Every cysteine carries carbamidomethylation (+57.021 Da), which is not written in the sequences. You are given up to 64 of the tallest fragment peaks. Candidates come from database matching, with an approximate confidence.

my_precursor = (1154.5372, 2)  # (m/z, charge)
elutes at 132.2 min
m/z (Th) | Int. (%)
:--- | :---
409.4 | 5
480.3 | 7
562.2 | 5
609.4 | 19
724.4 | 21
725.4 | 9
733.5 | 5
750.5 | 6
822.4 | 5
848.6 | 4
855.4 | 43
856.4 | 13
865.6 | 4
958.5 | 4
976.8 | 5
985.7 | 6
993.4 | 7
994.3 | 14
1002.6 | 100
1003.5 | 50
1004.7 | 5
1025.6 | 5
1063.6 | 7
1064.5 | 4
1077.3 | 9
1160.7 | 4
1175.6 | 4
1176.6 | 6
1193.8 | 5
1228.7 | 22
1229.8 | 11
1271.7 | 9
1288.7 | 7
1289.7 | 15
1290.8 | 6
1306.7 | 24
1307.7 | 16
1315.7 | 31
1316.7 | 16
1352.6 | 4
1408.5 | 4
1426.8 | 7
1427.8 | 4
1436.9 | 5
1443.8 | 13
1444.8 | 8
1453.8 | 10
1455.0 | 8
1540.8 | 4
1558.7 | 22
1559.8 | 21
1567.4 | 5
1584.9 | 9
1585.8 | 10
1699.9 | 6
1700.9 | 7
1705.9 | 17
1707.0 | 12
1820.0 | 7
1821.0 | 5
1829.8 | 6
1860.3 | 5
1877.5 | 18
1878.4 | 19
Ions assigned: 409.4: y(3) | 480.3: y(4) | 609.4: y(5) | 724.4: y(6) | 855.4: y(7) | 1002.6: y(8) | 1228.7: y(10) | 1315.7: y(11) | 1443.8: y(12) | 1558.7: y(13) | 1705.9: y(14) | 1820.0: y(15) | 750.5: b(7) | 865.6: b(8) | 993.4: b(9) | 1193.8: b(11) | 1306.7: b(12) | 1453.8: b(13) | 1584.9: b(14) | 1699.9: b(15) | 1426.8: y(12)-NH3 | 1540.8: y(13)-H2O | 733.5: b(7)-NH3 | 1063.6: b(10)-NH3 | 1175.6: b(11)-H2O | 1176.6: b(11)-NH3 | 1288.7: b(12)-H2O | 1289.7: b(12)-NH3 | 1436.9: b(13)-NH3 | 725.4: y(6) M+1 | 856.4: y(7) M+1 | 1003.5: y(8) M+1 | 1064.5: b(10)-NH3 M+1 | 1229.8: y(10) M+1 | 1290.8: b(12)-NH3 M+1 | 1307.7: b(12) M+1 | 1316.7: y(11) M+1 | 1427.8: y(12)-NH3 M+1 | 1444.8: y(12) M+1 | 1455.0: b(13) M+1 | 1559.8: y(13) M+1 | 1585.8: b(14) M+1 | 1700.9: b(15) M+1 | 1707.0: y(14) M+1 | 1821.0: y(15) M+1
Top hit: GFVQGNFDQSLLFMDEADFK
Certainty: 99%
Molecular formula: C105H150N24O33S | Cleavages seen: 13 of 19 | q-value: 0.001 | Source protein: uroporphyrinogen decarboxylase (hemE, Q6MHT6) | Organism: Bdellovibrio bacteriovorus | Order not fixed by the main ion series: G1-G5, D18-K20

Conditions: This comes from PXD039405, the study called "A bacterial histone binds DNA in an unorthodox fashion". Digestion of the proteins employed trypsin. The fragments were produced by CID. MS2 resolution: low (0.5 m/z tolerance).